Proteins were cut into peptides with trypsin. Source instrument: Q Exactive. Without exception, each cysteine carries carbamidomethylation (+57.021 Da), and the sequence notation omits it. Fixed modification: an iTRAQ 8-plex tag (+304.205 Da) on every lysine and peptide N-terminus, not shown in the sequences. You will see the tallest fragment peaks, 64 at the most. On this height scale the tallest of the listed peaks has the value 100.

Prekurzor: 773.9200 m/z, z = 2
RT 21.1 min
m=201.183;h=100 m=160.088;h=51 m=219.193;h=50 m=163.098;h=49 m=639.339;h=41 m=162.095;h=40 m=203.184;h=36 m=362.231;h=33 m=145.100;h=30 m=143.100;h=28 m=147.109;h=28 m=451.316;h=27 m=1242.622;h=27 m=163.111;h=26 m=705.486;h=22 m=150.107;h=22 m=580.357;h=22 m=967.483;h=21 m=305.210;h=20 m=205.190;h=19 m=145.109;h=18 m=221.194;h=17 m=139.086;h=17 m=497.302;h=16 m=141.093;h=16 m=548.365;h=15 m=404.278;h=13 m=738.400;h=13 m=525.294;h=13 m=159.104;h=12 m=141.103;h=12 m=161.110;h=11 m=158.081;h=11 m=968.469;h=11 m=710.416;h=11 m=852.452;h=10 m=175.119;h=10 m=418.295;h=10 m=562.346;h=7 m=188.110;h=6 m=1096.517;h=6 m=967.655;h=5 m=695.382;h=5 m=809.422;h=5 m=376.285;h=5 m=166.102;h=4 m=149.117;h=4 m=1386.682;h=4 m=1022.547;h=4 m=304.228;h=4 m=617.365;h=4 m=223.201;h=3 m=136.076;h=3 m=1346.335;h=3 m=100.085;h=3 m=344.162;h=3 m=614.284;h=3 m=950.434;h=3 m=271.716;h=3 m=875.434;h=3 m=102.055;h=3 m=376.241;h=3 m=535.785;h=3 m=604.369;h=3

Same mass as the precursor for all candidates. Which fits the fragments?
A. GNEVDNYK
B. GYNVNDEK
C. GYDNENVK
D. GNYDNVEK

Candidate B, GYNVNDEK. Count the b and y ions that match: 3 for A, 12 for B, 5 for C and 6 for D.

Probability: 99%
Annotation:
- y1, 451.316
- y2, 580.357
- y3, 695.382
- y4, 809.422
- y6, 1022.547
- b1, 362.231
- b2, 525.294
- b3, 639.339
- b4, 738.400
- b5, 852.452
- b6, 967.483
- b7, 1096.517
- y2-H2O, 562.346
- b6-NH3, 950.434
- a2, 497.302
- imm(E), 102.055
- imm(Y), 136.076
- tag ion, 305.210